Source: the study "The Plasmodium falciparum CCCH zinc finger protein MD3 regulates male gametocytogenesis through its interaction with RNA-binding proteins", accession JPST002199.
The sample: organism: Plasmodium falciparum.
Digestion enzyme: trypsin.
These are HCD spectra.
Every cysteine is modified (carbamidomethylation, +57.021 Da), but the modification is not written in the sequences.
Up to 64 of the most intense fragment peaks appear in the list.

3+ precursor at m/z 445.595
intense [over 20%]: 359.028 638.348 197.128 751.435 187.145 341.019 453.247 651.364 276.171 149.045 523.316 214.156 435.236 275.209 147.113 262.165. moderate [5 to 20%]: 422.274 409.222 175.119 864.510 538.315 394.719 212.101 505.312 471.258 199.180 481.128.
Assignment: QIQTLIDTFKK
Estimated confidence: high
Modifications: none; Theoretical neutral mass: 1333.7606 Da; Share of listed intensity explained: 48%; Cleavages seen: 7 of 10; Stretches of unproven order: Q1-T4
Peaks accounted for: y1 = 147.113, a2 = 214.156, y4^2 = 262.165, y2 = 275.209, internal FK = 276.171, y3 = 422.274, b4-18 = 453.247, b4 = 471.258, y4-18 = 505.312, y4 = 523.316, y9-18^2 = 538.315, y5 = 638.348, y6 = 751.435, y7 = 864.510